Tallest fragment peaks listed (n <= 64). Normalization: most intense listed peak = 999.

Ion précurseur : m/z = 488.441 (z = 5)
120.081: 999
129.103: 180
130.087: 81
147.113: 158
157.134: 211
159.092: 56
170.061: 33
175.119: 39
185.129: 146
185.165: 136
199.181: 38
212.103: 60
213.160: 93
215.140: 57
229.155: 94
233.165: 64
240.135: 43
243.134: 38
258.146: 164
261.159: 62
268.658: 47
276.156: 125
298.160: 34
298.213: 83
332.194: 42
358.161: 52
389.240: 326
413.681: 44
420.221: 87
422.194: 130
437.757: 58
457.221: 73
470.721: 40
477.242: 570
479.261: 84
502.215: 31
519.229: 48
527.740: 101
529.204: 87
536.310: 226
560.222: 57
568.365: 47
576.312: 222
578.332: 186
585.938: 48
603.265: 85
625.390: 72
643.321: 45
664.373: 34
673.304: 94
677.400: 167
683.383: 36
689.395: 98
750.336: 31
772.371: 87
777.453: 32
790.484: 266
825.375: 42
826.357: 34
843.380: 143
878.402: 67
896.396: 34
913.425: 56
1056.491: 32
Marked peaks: immonium F 120.081, y(1)-H2O 129.103, y(1)-NH3 130.087, y(1) 147.113, immonium W 159.092, internal PN 212.103, internal LE-CO 215.140, internal FL-CO 233.165, internal LE 243.134, y(2)-H2O 258.146, internal FL 261.159, y(4)++ 268.658, y(2) 276.156, y(3) 389.240, b(6)-NH3++ 413.681, b(6)++ 422.194, b(7)++ 470.721, internal KEED 502.215, b(8)-NH3++ 519.229, b(8)++ 527.740, internal HEFD 529.204, y(4) 536.310, b(14)+++ 585.938, y(10)++ 643.321, y(5) 683.383, b(6)-H2O 825.375, b(6)-NH3 826.357, b(6) 843.380, b(14)++ 878.402, y(8) 1056.491
Best match: WKHEFDPNVTKEEDFFLEK, very strong
Modified residues: none
Calculated monoisotopic mass: 2437.1590 Da
Bonds covered: 10 of 18
Neutral mass: 2437.169 Da
Order not shown by the fragments: W1-D6, T10-K11, E12-D14

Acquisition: Origin (species): Homo sapiens. The enzyme used for digestion was trypsin. Method used for fragmentation: HCD.